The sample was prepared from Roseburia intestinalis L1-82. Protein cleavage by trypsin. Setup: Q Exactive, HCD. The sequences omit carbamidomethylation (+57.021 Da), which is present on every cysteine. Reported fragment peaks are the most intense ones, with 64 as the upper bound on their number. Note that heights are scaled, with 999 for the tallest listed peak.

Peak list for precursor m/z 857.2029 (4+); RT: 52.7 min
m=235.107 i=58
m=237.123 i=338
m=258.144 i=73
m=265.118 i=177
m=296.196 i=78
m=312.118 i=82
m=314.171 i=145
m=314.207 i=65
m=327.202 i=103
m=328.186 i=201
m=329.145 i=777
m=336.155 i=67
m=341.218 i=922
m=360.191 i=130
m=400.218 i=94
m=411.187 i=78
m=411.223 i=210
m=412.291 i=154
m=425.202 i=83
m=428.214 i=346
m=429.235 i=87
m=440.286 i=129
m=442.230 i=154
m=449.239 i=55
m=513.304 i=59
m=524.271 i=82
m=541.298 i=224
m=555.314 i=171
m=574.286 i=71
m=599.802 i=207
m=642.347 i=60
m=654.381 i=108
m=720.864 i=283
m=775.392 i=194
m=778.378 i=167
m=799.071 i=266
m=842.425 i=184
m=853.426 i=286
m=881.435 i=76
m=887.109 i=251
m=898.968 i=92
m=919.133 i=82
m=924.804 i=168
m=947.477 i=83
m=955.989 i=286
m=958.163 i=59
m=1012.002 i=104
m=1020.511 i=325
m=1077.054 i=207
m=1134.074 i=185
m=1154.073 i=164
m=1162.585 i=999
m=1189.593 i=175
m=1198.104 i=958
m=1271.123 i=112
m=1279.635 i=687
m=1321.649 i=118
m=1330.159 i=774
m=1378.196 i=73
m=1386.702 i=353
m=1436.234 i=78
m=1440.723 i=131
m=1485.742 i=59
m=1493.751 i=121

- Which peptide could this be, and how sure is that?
  IINVDVLTYAGNLENLKDIENRENYTFVR (99%)

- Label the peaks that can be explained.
  235.107 → int. YA
237.123 → int. TY-CO
265.118 → int. TY
296.196 → int. VLT-H2O
314.171 → int. VDV
314.207 → int. VLT
327.202 → int. INV
328.186 → int. DVL
329.145 → int. NVD
336.155 → int. TYA
341.218 → b3
412.291 → a4
428.214 → int. NVDV
429.235 → int. DVLT
440.286 → b4
442.230 → int. INVD
449.239 → int. LTYA
555.314 → b5
599.802 → y9^2
654.381 → b6
720.864 → y11^2
775.392 → y19^3
778.378 → y12^2
799.071 → y20^3
842.425 → y13^2
853.426 → y21^3
887.109 → y22^3
898.968 → y14^2
924.804 → y23^3
947.477 → y15-NH3^2
955.989 → y15^2
1012.002 → y16-NH3^2
1020.511 → y16^2
1077.054 → y17^2
1134.074 → y18^2
1154.073 → y19-NH3^2
1162.585 → y19^2
1189.593 → y20-NH3^2
1198.104 → y20^2
1271.123 → y21-NH3^2
1279.635 → y21^2
1321.649 → y22-NH3^2
1330.159 → y22^2
1378.196 → y23-NH3^2
1386.702 → y23^2
1436.234 → y24^2
1440.723 → y11
1493.751 → y25^2